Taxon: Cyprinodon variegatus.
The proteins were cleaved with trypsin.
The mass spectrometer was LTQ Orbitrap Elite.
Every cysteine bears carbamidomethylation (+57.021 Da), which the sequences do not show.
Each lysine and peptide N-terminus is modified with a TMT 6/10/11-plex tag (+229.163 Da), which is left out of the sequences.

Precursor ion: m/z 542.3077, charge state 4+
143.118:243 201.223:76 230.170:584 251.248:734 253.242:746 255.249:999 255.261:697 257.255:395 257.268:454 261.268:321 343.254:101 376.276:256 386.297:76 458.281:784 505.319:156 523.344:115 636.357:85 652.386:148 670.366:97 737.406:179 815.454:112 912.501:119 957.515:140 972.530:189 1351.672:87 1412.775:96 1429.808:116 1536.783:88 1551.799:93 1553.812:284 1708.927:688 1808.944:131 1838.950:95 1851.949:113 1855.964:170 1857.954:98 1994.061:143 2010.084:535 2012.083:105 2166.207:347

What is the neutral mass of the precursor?
2165.202 Da, where the mass equals 4 times (m/z − 1.00728).

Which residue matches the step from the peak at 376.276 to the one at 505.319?
The step is 129.043; glutamate (E) has residue mass 129.043 and matches it.

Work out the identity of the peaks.
376.276 -> y1+, 505.319 -> y2+, 636.357 -> y3+, 737.406 -> y4+, 1708.927 -> y10+, 343.254 -> b1+, 458.281 -> b2+, 957.515 -> b6+, 1429.808 -> b8+, 1412.775 -> b8-NH3+, 2166.207 -> precursor+, 230.170 -> tag ion

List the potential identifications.
LDLRDDKDTMEK [99%]

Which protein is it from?
small monomeric GTPase (A0A3Q2DB59), residues 117 to 128; the same sequence is also encoded elsewhere (other genes: 1).